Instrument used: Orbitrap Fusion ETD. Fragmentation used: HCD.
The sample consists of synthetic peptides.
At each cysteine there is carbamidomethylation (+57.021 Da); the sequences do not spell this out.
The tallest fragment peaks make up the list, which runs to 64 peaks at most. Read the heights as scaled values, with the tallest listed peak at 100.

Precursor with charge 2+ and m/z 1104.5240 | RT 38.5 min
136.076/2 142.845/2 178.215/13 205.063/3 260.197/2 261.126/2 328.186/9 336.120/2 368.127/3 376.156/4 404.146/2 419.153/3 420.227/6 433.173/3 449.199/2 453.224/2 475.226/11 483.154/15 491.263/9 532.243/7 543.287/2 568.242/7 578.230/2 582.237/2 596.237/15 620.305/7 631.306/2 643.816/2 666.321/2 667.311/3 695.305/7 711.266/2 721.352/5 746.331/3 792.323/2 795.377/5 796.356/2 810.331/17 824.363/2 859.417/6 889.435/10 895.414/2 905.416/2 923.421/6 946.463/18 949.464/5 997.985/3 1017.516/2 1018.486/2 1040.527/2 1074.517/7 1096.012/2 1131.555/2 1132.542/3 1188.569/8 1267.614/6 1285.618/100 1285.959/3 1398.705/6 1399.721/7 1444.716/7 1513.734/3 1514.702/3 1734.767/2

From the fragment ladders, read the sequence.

Precursor (2+) at m/z 1104.5240: neutral mass 2207.033 Da.

With water plus a proton (19.018) as the starting point, the y ladder from the C-terminus reads:
y2 260.197: +241.179 = possibly K + L/I
y3 420.227: +160.030 = C(+57.02)
y4 491.263: +71.036 = A
y5 620.305: +129.042 = E
y6 721.352: +101.047 = T
y8 889.435: +168.083 = possibly A + P
y9 946.463: +57.028 = G
y10 1017.516: +71.053 = A
y ion 1131.555: +114.039 = perhaps N, or G + G
y ion 1188.569: +57.014 = G
y ion 1285.618: +97.049 = P
y ion 1398.705: +113.087 = L/I
y ion 1513.734: +115.029 = D
MH+ exceeds the last y ion by 694.31, corresponding to residues left unassigned

In the b series, reading runs from the N-terminus and begins at a proton (1.007):
b ion 328.186: +327.179 = residues left unassigned
b ion 475.226: +147.040 = M(+15.99)
b ion 532.243: +57.017 = G
b ion 695.305: +163.062 = Y
b ion 810.331: +115.026 = D
b ion 923.421: +113.090 = L/I

The steps fix {327.179}M(ox)GYDLPG{114.039}AG{168.083}TEAC{241.179}, where a mass stands for residues that they leave open. L stands for leucine or isoleucine, which have the same mass.

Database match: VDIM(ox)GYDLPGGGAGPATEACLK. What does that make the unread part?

VDI accounts for the 327.179 gap (calc. 327.179).
GG accounts for the 114.039 gap (calc. 114.043).
PA accounts for the 168.083 gap (calc. 168.090).
LK accounts for the 241.179 gap (calc. 241.179).
Its calculated mass is 2207.024 Da, and the precursor gives 2207.033.

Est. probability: 99%
Annotated peaks: 136.076 (Y immonium) | 205.063 (int M(ox)G) | 260.197 (y(2)) | 261.126 (int IM(ox)) | 328.186 (b(3)) | 336.120 (int GYD) | 368.127 (int M(ox)GY) | 376.156 (int DIM(ox)) | 420.227 (y(3)) | 433.173 (int DIM(ox)G) | 449.199 (int GYDL) | 475.226 (b(4)) | 483.154 (int M(ox)GYD) | 491.263 (y(4)) | 532.243 (b(5)) | 620.305 (y(5)) | 631.306 (b(6)-CH4SO) | 667.311 (a(6)) | 695.305 (b(6)) | 721.352 (y(6)) | 746.331 (b(7)-CH4SO) | 792.323 (b(7)-H2O) | 810.331 (b(7)) | 859.417 (b(8)-CH4SO) | 889.435 (y(8)) | 895.414 (a(8)) | 905.416 (b(8)-H2O) | 923.421 (b(8)) | 946.463 (y(9)) | 1017.516 (y(10)) | 1074.517 (y(11)) | 1096.012 (precursor-NH3(2+)) | 1131.555 (y(12)) | 1132.542 (y(12)+i) | 1188.569 (y(13)) | 1267.614 (y(14)-H2O) | 1285.618 (y(14)) | 1398.705 (y(15)) | 1399.721 (y(15)+i) | 1513.734 (y(16))